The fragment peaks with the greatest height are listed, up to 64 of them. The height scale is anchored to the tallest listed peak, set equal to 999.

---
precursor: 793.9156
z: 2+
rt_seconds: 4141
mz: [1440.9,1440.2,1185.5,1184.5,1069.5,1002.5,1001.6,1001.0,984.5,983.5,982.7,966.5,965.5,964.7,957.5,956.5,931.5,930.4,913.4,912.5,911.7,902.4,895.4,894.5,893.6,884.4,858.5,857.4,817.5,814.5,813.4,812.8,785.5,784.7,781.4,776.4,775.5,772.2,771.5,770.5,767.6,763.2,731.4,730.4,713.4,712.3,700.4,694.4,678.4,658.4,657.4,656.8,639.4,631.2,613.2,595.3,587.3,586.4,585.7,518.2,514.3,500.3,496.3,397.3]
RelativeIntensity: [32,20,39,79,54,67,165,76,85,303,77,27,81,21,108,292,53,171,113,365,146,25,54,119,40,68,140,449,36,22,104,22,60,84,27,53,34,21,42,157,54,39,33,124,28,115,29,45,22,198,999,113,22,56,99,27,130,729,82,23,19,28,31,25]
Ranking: {"SESVDIVSIAPDNLK": "99%"}
Chemical formula: C68H115N17O26
Explained intensity: 75%
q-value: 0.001
Taxon: Borreliella burgdorferi
Fragment ions: 657.4 [y6], 586.4 [y5], 857.4 [y8], 912.5 [b9-H2O], 983.5 [b10-H2O], 956.5 [y9], 658.4 [y6 isotope], 930.4 [b9], 1001.6 [b10], 770.5 [y7], 858.5 [y8 isotope], 587.3 [y5 isotope], 730.4 [b7], 712.3 [b7-H2O], 913.4 [b9-H2O isotope], 957.5 [y9 isotope], 613.2 [b6-H2O], 984.5 [b10-H2O isotope], 784.7 [prec-H2O++], 1002.5 [b10 isotope], 631.2 [b6], 931.5 [b9 isotope], 771.5 [y7 isotope], 817.5 [b8], 731.4 [b7 isotope], 1440.9 [b14], 500.3 [b5-H2O], 518.2 [b5], 639.4 [y6-H2O]

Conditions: The biological source of the sample is Borreliella burgdorferi. Sample conditions: run type: fraction series; strain: B31-5A4; material: cell lysate; medium: BSK-II medium; extract: glycerol gradient 10-40% fraction; fraction: fraction 1. Cleaved with trypsin. Fragmentation by CID; spectra measured on LTQ Orbitrap Velos. Fragment masses are of low resolution, good to about 0.5 m/z.